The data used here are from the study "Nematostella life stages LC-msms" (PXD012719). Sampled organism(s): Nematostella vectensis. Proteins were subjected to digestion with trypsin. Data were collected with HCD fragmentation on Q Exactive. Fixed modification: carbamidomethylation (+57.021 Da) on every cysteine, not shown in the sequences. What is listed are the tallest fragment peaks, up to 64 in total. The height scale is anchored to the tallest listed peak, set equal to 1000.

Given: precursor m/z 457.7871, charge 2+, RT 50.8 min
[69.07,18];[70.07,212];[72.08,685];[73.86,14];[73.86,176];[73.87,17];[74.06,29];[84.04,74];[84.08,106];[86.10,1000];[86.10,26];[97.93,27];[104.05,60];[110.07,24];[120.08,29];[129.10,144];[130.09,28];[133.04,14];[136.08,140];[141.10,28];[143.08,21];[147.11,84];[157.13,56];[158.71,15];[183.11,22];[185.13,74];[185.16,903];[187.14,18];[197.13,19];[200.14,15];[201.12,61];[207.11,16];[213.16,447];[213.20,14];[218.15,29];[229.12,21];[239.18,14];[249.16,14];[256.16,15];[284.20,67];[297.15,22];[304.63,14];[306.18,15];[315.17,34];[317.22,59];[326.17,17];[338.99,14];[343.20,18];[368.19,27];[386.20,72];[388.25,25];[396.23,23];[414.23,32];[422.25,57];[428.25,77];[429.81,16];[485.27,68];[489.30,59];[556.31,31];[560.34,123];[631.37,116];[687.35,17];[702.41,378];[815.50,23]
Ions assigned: 147.11 y(1)+ | 218.15 y(2)+ | 317.22 y(3)+ | 388.25 y(4)+ | 489.30 y(5)+ | 560.34 y(6)+ | 631.37 y(7)+ | 702.41 y(8)+ | 815.50 y(9)+ | 213.16 b(2)+ | 284.20 b(3)+ | 129.10 y(1)-H2O+ | 130.09 y(1)-NH3+ | 200.14 y(2)-H2O+ | 201.12 y(2)-NH3+ | 343.20 y(8)-NH3++ | 185.16 a(2)+ | 143.08 AA internal | 157.13 LA-CO internal | 185.13 LA internal | 256.16 LAA internal | 315.17 AAAT internal | 72.08 immonium V | 74.06 immonium T | 84.08 immonium K-NH3 | 86.10 immonium L/I
Candidate sequences:
1) VLAAATAVAK	99%
Modifications: none; Theoretical neutral mass: 913.5597 Da; Error: -0.0 ppm; Bonds covered: 9 of 9; Protein match: Talin (NEMVEDRAFT_v1g159935, A7RL15); Organism: Nematostella vectensis